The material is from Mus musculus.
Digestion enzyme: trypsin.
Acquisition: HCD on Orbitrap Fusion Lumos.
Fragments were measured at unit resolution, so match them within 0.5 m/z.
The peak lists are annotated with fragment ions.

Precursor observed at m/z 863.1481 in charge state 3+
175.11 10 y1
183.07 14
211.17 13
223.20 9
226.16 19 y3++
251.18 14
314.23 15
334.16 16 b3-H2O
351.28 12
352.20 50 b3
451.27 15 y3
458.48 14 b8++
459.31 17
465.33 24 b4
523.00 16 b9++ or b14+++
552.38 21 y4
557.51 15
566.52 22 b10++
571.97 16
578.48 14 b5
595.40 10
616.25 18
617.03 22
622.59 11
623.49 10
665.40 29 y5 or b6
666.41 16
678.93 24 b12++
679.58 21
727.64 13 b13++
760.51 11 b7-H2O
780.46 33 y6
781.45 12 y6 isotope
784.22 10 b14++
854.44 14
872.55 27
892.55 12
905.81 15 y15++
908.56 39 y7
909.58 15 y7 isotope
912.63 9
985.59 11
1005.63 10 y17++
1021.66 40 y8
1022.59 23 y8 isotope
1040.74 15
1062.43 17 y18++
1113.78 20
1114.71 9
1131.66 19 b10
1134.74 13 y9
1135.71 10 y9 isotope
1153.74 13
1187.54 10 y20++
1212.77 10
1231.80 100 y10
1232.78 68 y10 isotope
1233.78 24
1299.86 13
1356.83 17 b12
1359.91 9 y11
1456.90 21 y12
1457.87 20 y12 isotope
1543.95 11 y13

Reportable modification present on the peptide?
No modification to report.

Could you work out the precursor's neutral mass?
2586.422 Da; that is (m/z − 1.00728) times 3.

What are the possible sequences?
ITHIISIHESPQPLLQDITYLR
Estimated confidence: 99%
Alternatives: none